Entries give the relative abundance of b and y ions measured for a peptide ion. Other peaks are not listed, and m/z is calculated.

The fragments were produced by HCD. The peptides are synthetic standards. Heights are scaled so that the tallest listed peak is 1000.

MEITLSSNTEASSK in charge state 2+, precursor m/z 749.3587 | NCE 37
147.113 / 45 (y1)
234.145 / 75 (y2)
261.090 / 1000 (b2)
321.177 / 172 (y3)
374.174 / 95 (b3)
392.214 / 225 (y4)
475.222 / 66 (b4)
521.257 / 82 (y5)
622.304 / 84 (y6)
736.347 / 42 (y7)
823.379 / 203 (y8)
910.411 / 394 (y9)
1023.495 / 177 (y10)
1124.543 / 241 (y11)
1237.627 / 71 (y12)

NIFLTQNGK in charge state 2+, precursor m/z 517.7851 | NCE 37
147.113 / 122 (y1)
204.134 / 147 (y2)
228.134 / 627 (b2)
318.177 / 679 (y3)
375.203 / 218 (b3)
404.222 / 48 (y7^2)
446.236 / 230 (y4)
547.283 / 987 (y5)
660.367 / 562 (y6)
807.436 / 1000 (y7)

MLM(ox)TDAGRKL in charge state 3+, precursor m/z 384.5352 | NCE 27
132.102 / 314 (y1)
245.132 / 123 (b2)
260.197 / 113 (y2)
272.682 / 436 (y5^2)
380.719 / 324 (y7^2)
454.237 / 966 (y8^2)
473.319 / 362 (y4)
510.779 / 560 (y9^2)
544.357 / 680 (y5)
659.383 / 628 (y6)
760.431 / 1000 (y7)

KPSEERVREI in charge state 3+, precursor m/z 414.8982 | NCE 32
132.102 / 6 (y1)
157.097 / 14 (b3^2)
209.126 / 3 (y3^2)
226.155 / 6 (b2)
336.711 / 30 (y5^2)
401.233 / 91 (y6^2)
417.246 / 7 (y3)
465.754 / 13 (y7^2)
509.270 / 110 (y8^2)
516.314 / 18 (y4)
557.796 / 1000 (y9^2)

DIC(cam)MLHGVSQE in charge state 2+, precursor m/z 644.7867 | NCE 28
148.060 / 876 (y1)
229.118 / 704 (b2)
276.119 / 285 (y2)
363.151 / 467 (y3)
389.149 / 567 (b3)
414.181 / 25 (b7^2)
462.219 / 18 (y4)
463.715 / 61 (b8^2)
507.231 / 48 (b9^2)
519.241 / 65 (y5)
520.189 / 179 (b4)
530.731 / 122 (y9^2)
633.273 / 92 (b5)
656.300 / 312 (y6)
769.384 / 224 (y7)
770.332 / 207 (b6)
827.354 / 464 (b7)
900.424 / 343 (y8)
926.422 / 1000 (b8)
1013.454 / 315 (b9)
1060.455 / 685 (y9)
1141.513 / 134 (b10)